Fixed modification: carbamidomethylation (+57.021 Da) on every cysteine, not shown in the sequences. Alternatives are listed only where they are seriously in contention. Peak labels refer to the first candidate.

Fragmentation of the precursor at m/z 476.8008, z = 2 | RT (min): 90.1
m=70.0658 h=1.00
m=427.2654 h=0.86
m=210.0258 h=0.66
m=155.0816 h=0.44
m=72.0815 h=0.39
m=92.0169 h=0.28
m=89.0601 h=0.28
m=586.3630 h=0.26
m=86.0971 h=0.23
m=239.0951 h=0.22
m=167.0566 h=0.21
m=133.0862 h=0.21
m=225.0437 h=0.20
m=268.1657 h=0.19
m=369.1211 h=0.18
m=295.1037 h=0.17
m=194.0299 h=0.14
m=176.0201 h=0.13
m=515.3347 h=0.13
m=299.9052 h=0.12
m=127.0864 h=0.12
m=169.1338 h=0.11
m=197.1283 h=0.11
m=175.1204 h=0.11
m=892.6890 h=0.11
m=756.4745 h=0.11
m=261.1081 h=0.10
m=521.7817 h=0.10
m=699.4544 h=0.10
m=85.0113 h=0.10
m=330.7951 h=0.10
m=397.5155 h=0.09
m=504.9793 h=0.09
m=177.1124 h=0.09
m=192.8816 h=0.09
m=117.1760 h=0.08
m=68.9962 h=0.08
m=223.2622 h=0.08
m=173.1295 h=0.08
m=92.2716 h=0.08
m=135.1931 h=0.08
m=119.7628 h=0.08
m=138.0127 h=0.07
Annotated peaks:
- y1 +R, 175.1204
- y4 +QVL, 515.3347
- y5 +A, 586.3630
- y6 +L, 699.4544
- y7 +G, 756.4745
- y8^2+ +P, 427.2654
- b2 +VP, 197.1283
- a2, 169.1338
- internal PG-CO, 127.0864
- internal PG, 155.0816
- internal PGL, 268.1657
- imm(P), 70.0658
- imm(V), 72.0815
- imm(L/I), 86.0971
Putative peptide: VPGLAQVLR, 99%
Modified residues: none | Formula: C43H77N13O11 | Theoretical neutral mass: 951.5866 Da | Bonds covered: 6 of 8 | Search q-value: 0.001 | Protein match: Uncharacterized protein (CHLRE_16g675188v5, A0A2K3CVT3) | Taxon: Chlamydomonas reinhardtii | Neutral mass: 951.587 Da | Order not shown by the fragments: Q6-L8

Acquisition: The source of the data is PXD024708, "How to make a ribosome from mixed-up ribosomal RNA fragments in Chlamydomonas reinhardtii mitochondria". The biological source of the sample is Chlamydomonas reinhardtii. Enzymatic digestion was performed using trypsin. Spectra from Q Exactive.